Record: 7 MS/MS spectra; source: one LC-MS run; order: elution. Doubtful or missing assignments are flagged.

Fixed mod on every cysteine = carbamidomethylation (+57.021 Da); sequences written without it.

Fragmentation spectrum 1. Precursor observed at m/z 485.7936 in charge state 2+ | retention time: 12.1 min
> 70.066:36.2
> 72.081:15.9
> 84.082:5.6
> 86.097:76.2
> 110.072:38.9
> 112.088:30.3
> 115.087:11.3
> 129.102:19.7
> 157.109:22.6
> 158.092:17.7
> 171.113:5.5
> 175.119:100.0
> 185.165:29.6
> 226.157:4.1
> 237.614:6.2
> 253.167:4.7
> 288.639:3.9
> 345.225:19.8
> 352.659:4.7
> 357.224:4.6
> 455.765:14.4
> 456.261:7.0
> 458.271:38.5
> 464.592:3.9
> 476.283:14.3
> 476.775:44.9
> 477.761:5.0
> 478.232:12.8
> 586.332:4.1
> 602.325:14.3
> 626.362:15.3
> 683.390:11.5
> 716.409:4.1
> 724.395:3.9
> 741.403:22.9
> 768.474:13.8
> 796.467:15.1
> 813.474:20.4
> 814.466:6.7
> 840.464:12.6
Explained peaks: y1 (175.119); y3 (345.225); b4 (456.261); b6 (626.362); b7 (683.390); b8 (796.467); y1-H2O (157.109); y1-NH3 (158.092); a8 (768.474); immonium L/I (86.097); immonium R-NH3 (112.088)
Interpretation: RADLGIGLR
Certainty: 0.70
Lower-ranked matches: REAVGAVLR - 0.10; IVRQEGLR - 0.10
Different peptides fit this precursor.

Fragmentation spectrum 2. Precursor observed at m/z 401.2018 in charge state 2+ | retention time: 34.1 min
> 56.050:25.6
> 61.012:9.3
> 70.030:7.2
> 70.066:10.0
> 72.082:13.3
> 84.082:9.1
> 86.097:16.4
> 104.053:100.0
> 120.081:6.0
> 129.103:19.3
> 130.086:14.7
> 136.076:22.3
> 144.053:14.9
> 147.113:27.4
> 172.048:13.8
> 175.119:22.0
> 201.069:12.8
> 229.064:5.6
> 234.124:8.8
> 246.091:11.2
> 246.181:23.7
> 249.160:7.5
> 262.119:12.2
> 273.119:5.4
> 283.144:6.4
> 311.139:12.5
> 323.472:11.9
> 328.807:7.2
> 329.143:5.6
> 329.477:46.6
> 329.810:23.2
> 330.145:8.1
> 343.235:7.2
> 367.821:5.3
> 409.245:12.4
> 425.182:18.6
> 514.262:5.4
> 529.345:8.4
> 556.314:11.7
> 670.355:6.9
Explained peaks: nothing assigned
Interpretation: none found

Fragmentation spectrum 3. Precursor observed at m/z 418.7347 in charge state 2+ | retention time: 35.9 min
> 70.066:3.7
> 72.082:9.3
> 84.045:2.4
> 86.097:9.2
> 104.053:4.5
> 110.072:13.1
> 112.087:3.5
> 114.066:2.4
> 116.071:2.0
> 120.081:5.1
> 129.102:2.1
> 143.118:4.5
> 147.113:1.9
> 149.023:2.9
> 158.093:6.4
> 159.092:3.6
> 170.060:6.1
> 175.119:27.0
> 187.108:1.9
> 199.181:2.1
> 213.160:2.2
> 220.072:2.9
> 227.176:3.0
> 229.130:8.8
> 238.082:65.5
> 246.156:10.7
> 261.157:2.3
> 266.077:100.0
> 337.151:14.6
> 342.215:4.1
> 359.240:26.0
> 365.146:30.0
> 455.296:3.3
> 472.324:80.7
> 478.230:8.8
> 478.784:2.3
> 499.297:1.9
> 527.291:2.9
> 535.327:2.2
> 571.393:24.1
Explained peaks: nothing assigned
Interpretation: unidentified

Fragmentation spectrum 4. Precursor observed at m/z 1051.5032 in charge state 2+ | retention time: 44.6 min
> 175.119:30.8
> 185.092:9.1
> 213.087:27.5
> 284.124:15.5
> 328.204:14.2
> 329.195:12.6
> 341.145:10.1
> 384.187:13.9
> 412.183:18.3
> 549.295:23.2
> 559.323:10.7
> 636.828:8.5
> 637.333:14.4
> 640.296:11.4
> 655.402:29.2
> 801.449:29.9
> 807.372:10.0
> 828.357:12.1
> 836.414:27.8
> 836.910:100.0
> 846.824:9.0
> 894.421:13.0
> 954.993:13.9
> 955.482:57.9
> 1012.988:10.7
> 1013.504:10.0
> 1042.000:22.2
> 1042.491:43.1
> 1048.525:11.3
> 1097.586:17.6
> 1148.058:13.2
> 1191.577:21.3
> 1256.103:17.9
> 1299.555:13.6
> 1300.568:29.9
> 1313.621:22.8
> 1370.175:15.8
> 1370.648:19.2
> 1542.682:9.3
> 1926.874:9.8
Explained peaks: nothing assigned
Interpretation: not identified

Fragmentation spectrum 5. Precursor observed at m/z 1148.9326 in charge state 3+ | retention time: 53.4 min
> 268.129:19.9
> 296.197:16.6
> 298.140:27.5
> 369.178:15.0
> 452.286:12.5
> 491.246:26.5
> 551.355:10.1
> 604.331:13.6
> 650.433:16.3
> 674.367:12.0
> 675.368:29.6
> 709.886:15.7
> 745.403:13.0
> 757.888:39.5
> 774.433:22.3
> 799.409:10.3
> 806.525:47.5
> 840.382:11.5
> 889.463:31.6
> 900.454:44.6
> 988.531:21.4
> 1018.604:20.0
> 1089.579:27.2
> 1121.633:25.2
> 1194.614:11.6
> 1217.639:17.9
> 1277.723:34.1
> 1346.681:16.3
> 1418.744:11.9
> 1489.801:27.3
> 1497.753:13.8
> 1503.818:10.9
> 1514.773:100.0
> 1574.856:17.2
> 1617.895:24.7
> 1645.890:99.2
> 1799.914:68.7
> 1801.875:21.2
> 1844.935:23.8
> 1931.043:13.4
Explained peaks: nothing assigned
Interpretation: unknown

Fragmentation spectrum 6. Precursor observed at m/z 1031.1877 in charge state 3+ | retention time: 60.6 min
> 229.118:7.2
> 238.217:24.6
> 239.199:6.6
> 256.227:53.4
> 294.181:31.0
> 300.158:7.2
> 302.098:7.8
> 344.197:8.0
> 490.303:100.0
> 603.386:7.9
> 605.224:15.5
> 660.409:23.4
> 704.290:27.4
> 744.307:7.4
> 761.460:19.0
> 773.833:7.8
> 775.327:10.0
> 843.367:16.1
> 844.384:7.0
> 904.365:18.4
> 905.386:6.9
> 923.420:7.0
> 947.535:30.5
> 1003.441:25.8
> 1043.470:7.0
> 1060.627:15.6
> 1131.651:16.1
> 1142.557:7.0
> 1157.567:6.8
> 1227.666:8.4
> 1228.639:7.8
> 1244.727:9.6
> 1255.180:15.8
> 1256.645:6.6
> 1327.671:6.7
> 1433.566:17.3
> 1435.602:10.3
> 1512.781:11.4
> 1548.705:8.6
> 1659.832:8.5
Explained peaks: nothing assigned
Interpretation: not identified

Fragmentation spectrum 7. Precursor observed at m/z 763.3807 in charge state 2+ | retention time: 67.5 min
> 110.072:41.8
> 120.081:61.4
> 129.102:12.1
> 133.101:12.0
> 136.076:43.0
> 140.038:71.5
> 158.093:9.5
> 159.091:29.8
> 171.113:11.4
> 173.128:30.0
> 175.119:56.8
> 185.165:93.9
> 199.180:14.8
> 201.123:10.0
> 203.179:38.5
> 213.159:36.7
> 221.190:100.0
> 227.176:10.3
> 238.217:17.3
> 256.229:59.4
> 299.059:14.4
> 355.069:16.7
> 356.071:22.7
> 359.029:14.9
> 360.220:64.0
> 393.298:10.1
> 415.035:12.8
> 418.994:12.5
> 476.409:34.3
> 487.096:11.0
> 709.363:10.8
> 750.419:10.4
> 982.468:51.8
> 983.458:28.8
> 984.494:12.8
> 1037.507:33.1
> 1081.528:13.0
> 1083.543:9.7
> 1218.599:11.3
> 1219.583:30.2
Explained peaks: nothing assigned
Interpretation: unassigned

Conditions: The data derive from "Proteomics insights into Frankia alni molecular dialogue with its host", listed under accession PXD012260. Organism: Frankia alni ACN14a. Cleavage enzyme: trypsin. The data come from Q Exactive.